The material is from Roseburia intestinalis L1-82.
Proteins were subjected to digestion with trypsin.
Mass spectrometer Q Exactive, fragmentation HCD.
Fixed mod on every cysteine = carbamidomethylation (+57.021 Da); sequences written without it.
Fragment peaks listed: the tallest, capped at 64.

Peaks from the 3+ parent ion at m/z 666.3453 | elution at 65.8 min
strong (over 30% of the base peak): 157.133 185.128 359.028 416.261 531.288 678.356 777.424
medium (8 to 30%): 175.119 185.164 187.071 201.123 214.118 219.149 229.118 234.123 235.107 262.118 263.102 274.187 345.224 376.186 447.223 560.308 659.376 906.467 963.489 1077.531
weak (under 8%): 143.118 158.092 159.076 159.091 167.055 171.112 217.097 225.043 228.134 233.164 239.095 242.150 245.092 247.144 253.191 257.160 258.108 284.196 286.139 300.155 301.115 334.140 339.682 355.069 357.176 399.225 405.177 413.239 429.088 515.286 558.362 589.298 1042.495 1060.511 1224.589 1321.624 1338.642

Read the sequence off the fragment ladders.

The neutral mass calculated from the precursor m/z 666.3453 and charge 3+ is 1996.014 Da.

y-ion series, C-terminus onward, starting at 19.018 (water plus a proton):
y1 175.119: +156.101 = R
y2 274.187: +99.068 = V
y3 345.224: +71.037 = A
y4 416.261: +71.037 = A
y5 531.288: +115.027 = D
y6 678.356: +147.068 = F
y7 777.424: +99.068 = V
y8 906.467: +129.043 = E
y9 963.489: +57.022 = G
y10 1077.531: +114.042 = N
y11 1224.589: +147.058 = F
y12 1338.642: +114.053 = N
Mass difference, last y ion to MH+: 658.38 = unidentified residues

Series: b; read from: N-terminus; start: a proton (1.007):
b2 185.128: +184.121 = a gap consistent with A + L/I
b4 447.223: +262.095 = a gap consistent with D + F, or M + M
b5 560.308: +113.085 = L/I
b6 659.376: +99.068 = V

These steps get as far as <gap 184.121><gap 262.095>LVNFNGEVFDAAVR, leaving the gaps open. Leu and Ile weigh the same, so both are written L.

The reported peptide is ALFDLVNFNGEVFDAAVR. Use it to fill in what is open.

184.121: AL, 184.121 by calculation
262.095: FD, 262.095 by calculation
The peptide's calculated mass is 1996.005 Da.

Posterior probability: 0.99
Labelled peaks:
y6 678.356
y4 416.261
y5 531.288
a2 157.133
y7 777.424
b2 185.128
y1 175.119
int. FD 263.102
int. LFD 376.186
y9 963.489
b4 447.223
int. NF 262.118
y10 1077.531
int. DL 229.118
int. DL-28 201.123
int. NF-28 234.123
b5 560.308
y3 345.224
y8 906.467
int. VF-28 219.149
int. GE 187.071
int. FD-28 235.107
y2 274.187
int. VN 214.118
b6 659.376
int. AV 171.112
y12 1338.642
int. DAA 258.108
y2-17 257.160
int. NGE 301.115
int. FDA 334.140
y12-17 1321.624
y10-17 1060.511
int. AV-28 143.118
int. GEV 286.139
int. VF 247.144
y1-17 158.092
int. FDAA 405.177
int. GE-28 159.076
y11 1224.589
int. DAAV 357.176
y6^2+ 339.682
int. AAV 242.150